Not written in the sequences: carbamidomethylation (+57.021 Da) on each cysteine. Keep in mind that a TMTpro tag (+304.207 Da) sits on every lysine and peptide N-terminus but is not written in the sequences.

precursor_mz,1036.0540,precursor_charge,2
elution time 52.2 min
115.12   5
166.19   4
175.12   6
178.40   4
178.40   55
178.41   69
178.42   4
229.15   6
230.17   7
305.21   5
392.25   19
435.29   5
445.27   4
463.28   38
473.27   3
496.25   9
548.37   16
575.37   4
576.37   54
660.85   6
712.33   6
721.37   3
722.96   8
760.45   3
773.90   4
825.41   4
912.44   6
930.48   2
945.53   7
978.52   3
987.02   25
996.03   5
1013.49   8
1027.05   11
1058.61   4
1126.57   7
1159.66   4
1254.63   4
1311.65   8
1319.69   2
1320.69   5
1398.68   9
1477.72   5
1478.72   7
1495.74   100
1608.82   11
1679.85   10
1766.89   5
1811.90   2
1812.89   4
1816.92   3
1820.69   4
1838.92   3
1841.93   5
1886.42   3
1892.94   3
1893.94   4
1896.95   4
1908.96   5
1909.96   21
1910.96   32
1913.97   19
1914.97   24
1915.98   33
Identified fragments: y1 = 175.12; y4 = 496.25; y6 = 712.33; y7 = 825.41; y8 = 912.44; y9 = 1013.49; y10 = 1126.57; y11 = 1254.63; y12 = 1311.65; y13 = 1398.68; y14 = 1495.74; y15 = 1608.82; y16 = 1679.85; b1 = 392.25; b2 = 463.28; b3 = 576.37; b5 = 760.45; b7 = 945.53; b8 = 1058.61; b9 = 1159.66; y14-H2O = 1477.72; y14-NH3 = 1478.72; b2-H2O = 445.27; a2 = 435.29; a3 = 548.37; prec-H2O^2 = 1027.05; whole tag = 305.21
Potential peptides:
- SALPSGQLTSLSEYASR, 99%
Elemental formula: C83[13C]7H148N22[15N]2O31
Calculated monoisotopic mass: 2070.0918 Da
Explained intensity: 48%
Backbone bonds with an ion: 13 of 16
Organism: Homo sapiens
Neutral mass: 2070.093 Da

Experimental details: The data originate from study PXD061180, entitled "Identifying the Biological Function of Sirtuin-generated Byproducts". The sample is from Homo sapiens. Sample conditions: strain: HCT116; material: cell lysate; extract: soluble fraction after 48-58 °C heat gradient; multiplexed treatments: water control, O-acetyl-ADP-ribose, ADP-ribose, nicotinamide, NAD, AMP (1 mM each). Peptides were produced with trypsin as the protease. Fragmentation by HCD; spectra measured on Orbitrap Fusion Lumos.